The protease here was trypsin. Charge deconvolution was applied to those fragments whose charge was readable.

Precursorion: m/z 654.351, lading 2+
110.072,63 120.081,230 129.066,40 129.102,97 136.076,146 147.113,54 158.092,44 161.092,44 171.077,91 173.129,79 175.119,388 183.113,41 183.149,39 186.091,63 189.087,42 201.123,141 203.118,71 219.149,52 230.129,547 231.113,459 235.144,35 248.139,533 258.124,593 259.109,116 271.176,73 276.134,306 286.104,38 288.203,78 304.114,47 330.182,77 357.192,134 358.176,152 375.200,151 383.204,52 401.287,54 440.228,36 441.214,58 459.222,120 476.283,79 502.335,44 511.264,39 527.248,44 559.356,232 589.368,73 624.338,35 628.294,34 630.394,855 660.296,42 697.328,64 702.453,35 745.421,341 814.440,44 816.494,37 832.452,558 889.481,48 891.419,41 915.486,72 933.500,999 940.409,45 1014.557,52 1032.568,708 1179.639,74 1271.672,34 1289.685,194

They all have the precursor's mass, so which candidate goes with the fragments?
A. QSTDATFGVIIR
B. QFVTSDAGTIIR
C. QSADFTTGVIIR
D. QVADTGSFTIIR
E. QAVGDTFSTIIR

Option B. Matched b and y ions by option: 4 for A, 13 for B, 4 for C, 5 for D and 6 for E.

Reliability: 0.99
Assignments: 120.081 is immonium F | 129.066 is int AG | 158.092 is y1-NH3 | 161.092 is int TS-CO | 171.077 is int TS-H2O | 173.129 is int VT-CO | 175.119 is y1 | 183.113 is int VT-H2O | 189.087 is int TS | 201.123 is int VT | 248.139 is a2 | 258.124 is b2-H2O | 259.109 is b2-NH3 | 271.176 is y2-NH3 | 276.134 is b2 | 286.104 is int TSD-H2O | 288.203 is y2 | 304.114 is int TSD | 357.192 is b3-H2O | 358.176 is b3-NH3 | 375.200 is b3 | 401.287 is y3 | 459.222 is b4-NH3 | 502.335 is y4 | 559.356 is y5 | 630.394 is y6 | 660.296 is b6-H2O | 745.421 is y7 | 814.440 is y8-H2O | 832.452 is y8 | 915.486 is y9-H2O | 933.500 is y9 | 1014.557 is y10-H2O | 1032.568 is y10 | 1179.639 is y11